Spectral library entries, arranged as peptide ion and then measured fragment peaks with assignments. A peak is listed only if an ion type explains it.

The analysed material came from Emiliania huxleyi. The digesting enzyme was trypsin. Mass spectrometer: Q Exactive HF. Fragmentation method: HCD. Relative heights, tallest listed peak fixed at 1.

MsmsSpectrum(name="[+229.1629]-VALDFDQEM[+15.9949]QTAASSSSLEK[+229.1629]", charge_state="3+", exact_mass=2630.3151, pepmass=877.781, mzs=[120.081,230.170,263.103,276.102,301.244,329.239,376.276,400.276,487.309,505.319,513.360,618.403,628.387,705.435,775.456,792.466,879.499,890.483,966.531,1018.541,1147.583], intensities=[0.147,1.000,0.064,0.073,0.106,0.173,0.658,0.197,0.076,0.396,0.126,0.162,0.460,0.093,0.114,0.065,0.063,0.249,0.093,0.107,0.062], assignment=["imm F","tag ion","int. DF","int. M[+15.9949]Q","a1","b1","y1","b2","y2-H2O","y2","b3","y3","b4","y4","b5","y5","y6","b6","y7","b7","b8"])
Conf.: confident, 99%

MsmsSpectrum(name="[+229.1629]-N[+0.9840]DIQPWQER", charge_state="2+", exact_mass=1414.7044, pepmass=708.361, mzs=[158.093,159.092,175.119,230.170,345.197,412.198,460.224,573.309,673.372,698.326,701.367,715.353,956.496,1071.522], intensities=[0.094,0.055,0.287,1.000,0.549,0.107,0.321,0.098,0.049,0.057,0.177,0.067,0.175,0.128], assignment=["y1-NH3","imm W","y1","tag ion","b1","int. QPW","b2","b3","a4","y5-NH3","b4","y5","y7","y8"])
Conf.: confident, 99%

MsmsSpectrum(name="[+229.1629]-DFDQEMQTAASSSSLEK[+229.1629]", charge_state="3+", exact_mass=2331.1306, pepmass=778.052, mzs=[101.072,102.056,104.053,120.081,145.097,173.092,212.103,230.114,230.171,260.107,345.198,376.276,487.309,492.266,505.319,607.293,618.403,705.435,735.352,792.467,864.394,879.498,995.435], intensities=[0.093,0.065,0.217,0.070,0.077,0.090,0.354,0.065,1.000,0.093,0.128,0.858,0.119,0.106,0.741,0.555,0.264,0.130,0.263,0.116,0.744,0.066,0.296], assignment=["imm Q","imm E","imm M","imm F","int. TA-CO","int. TA","int. QT-H2O","int. QT","tag ion","int. MQ","b1","y1","y2-H2O","b2","y2","b3","y3","y4","b4","y5","b5","y6","b6"])
Conf.: confident, 99%

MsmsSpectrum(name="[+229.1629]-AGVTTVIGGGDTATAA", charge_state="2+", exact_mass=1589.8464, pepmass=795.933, mzs=[161.092,230.170,273.213,287.099,301.208,358.229,429.303,457.297,558.345,641.382,659.393,740.451,758.461,871.546,928.568], intensities=[0.076,1.000,0.137,0.135,0.224,0.106,0.089,0.207,0.142,0.287,0.327,0.122,0.349,0.190,0.099], assignment=["y2","tag ion","a1","int. GGGD","b1","b2","a3","b3","b4","b5-H2O","b5","b6-H2O","b6","b7","b8"])
Conf.: confident, 99%

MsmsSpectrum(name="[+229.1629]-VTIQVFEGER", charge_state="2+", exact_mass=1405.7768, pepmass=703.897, mzs=[120.081,158.093,175.119,187.072,187.144,215.139,230.170,277.119,301.244,329.239,343.198,344.157,361.183,412.276,430.286,515.376,543.370,671.429,770.497,1078.554], intensities=[0.107,0.074,0.277,0.036,0.040,0.036,1.000,0.048,0.319,0.278,0.033,0.047,0.184,0.057,0.158,0.038,0.101,0.261,0.077,0.084], assignment=["imm F","y1-NH3","y1","int. EG","int. TI-CO","int. TI","tag ion","int. FE","a1","b1","int. TIQ","y3-NH3","y3","b2-H2O","b2","a3","b3","b4","b5","y9"])
Conf.: confident, 99%